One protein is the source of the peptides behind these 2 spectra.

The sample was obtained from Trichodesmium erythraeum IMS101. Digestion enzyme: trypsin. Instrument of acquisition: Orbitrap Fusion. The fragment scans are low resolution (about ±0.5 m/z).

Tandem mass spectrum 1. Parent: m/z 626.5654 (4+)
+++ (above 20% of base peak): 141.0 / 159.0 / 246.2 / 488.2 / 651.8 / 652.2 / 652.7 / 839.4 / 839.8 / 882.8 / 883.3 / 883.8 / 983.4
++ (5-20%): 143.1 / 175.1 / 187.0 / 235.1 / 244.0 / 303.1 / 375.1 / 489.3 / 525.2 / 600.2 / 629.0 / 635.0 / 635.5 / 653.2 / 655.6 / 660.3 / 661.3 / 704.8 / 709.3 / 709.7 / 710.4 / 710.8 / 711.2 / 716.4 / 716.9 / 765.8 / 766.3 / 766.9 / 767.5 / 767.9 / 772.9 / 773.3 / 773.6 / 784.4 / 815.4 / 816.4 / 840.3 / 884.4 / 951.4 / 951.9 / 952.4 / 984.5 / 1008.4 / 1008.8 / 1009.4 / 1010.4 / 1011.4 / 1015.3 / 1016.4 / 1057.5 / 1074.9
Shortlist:
- GEGIMNHSFLDYRPLIGDIEAR, secure
Peak annotations: 159.0 is a2, 175.1 is y1, 187.0 is b2, 244.0 is b3, 246.2 is y2, 375.1 is y3, 488.2 is y4 or b5, 651.8 is y11 2+, 660.3 is y6, 709.7 is y12 2+, 716.4 is y18 3+, 766.3 is y13 2+, 773.3 is y7, 839.8 is y14 2+, 883.3 is y15 2+, 951.9 is y16 2+, 983.4 is y9, 984.5 is y9 isotope, 1008.8 is y17 2+ or b18 2+

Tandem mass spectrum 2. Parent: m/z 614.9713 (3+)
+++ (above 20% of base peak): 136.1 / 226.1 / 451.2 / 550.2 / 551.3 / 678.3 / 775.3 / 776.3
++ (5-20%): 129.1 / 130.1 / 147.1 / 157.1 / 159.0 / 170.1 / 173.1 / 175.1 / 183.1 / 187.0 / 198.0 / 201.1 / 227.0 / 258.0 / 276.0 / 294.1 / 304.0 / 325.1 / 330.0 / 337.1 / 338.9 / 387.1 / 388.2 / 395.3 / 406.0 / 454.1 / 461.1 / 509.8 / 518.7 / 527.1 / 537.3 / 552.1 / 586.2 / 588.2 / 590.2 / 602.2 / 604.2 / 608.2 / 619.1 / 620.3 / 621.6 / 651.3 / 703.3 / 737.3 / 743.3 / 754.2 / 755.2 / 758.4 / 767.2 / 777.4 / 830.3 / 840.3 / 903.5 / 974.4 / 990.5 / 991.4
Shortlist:
- EGYEFQVSQPQVIYR, secure
Peak annotations: 136.1 is immonium Y, 157.1 is y1-H2O, 159.0 is a2, 175.1 is y1, 187.0 is b2, 226.1 is y3 2+, 388.2 is y6 2+, 451.2 is y3, 461.1 is b4-H2O, 550.2 is y4, 608.2 is b5-H2O, 678.3 is y5, 754.2 is b6, 758.4 is y6-NH3, 775.3 is y6, 903.5 is y7, 990.5 is y8

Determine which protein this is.
Large ribosomal subunit assembly factor BipA (bipA, Q10WE5).

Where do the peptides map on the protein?
EGYEFQVSQPQVIYR (376-390), GEGIMNHSFLDYRPLIGDIEAR (461-482).

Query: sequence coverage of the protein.
37/596 residues (6%).